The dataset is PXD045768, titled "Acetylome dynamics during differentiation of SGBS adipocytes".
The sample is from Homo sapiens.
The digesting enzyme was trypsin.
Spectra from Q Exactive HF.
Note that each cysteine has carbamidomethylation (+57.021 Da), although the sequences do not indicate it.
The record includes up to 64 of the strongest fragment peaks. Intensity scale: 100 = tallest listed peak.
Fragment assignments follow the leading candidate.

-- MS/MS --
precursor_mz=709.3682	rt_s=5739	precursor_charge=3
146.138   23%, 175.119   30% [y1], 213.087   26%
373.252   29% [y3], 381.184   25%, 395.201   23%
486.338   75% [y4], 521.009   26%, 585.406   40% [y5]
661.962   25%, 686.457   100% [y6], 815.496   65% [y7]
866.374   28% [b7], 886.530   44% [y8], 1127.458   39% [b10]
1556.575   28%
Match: SDLYSHYFGGLAETVLVVR
Match confidence: near certain, 99%
Calculated monoisotopic mass: 2125.0844 Da; Precursor error: -0.8 ppm; Intensity explained: 72%; Protein: Amine oxidase [copper-containing] 3 (AOC3, Q16853); Residues: 445-463; Protein's organism: Homo sapiens